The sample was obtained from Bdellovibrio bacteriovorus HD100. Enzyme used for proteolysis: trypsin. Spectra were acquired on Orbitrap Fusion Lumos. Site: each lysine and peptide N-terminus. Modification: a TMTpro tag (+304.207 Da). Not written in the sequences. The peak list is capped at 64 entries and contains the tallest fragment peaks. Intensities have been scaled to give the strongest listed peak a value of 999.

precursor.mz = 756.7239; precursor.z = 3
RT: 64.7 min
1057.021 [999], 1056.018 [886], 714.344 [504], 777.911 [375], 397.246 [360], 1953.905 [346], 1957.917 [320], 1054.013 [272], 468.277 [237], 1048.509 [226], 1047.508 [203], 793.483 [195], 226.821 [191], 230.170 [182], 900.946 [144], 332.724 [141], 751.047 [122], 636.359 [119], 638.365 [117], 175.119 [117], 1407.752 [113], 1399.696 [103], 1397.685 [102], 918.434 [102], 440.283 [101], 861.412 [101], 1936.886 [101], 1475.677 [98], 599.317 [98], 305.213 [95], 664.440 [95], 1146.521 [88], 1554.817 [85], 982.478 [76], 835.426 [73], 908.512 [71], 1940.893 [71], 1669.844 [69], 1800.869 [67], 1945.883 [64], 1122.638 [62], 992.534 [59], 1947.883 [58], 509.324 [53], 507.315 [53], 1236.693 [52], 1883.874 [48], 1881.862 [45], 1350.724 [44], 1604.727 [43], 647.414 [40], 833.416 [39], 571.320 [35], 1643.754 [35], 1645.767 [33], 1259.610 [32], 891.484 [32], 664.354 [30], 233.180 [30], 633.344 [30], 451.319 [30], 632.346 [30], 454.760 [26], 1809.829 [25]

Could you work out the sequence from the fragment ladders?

The neutral mass is 2267.150 Da for the 3+ precursor at m/z 756.7239.

The y series is read from the C-terminus and starts from water plus a proton (19.018):
y1 175.119: +156.101 = R
y3 664.440: +489.321 = possibly G + K(+304.21)
y4 793.483: +129.043 = E
y5 908.512: +115.029 = D
y7 1122.638: +214.126 = possibly L/I + T
y8 1236.693: +114.055 = N
y9 1350.724: +114.031 = N
y10 1407.752: +57.028 = G
y11 1554.817: +147.065 = F
y12 1669.844: +115.027 = D
y13 1800.869: +131.025 = M
Delta mass, final y ion to intact peptide (MH+): 467.29 = Y with the terminal +304.21

b ions, from the N-terminus, starting at a proton (1.007):
b1 468.277: +467.270 = Y with the terminal +304.21
b2 599.317: +131.040 = M
b3 714.344: +115.027 = D
b4 861.412: +147.068 = F
b5 918.434: +57.022 = G
b7 1146.521: +228.087 = possibly M + P, or N + N
b8 1259.610: +113.089 = L/I
b10 1475.677: +216.067 = possibly D + T, or E + S
b11 1604.727: +129.050 = E
Delta (MH+ - H2O - last b): 645.42 = an open gap

From b 1259.610, y 908.512 and the neutral mass: 101.04 = T

These singly charged ions give only part of the sequence: YMDFGNNLTDE<489.321>R. I and L are not distinguished.

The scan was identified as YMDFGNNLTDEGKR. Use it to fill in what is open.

489.321: GK[TMTpro], 489.324 by calculation
Peptide mass: 2267.150 Da (calculated).

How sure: confident
Ions assigned: 175.119: y1+ | 664.440: y3+ | 332.724: y3++ | 793.483: y4+ | 397.246: y4++ | 908.512: y5+ | 454.760: y5++ | 1122.638: y7+ | 1236.693: y8+ | 1350.724: y9+ | 1407.752: y10+ | 1554.817: y11+ | 777.911: y11++ | 1669.844: y12+ | 835.426: y12++ | 1800.869: y13+ | 900.946: y13++ | 468.277: b1+ | 599.317: b2+ | 714.344: b3+ | 861.412: b4+ | 918.434: b5+ | 1146.521: b7+ | 1259.610: b8+ | 1475.677: b10+ | 1604.727: b11+ | 647.414: y3-NH3+ | 891.484: y5-NH3+ | 992.534: y6-NH3+ | 440.283: a1+ | 571.320: a2+ | 833.416: a4+ | 751.047: p-NH3+++ | 305.213: cleaved tag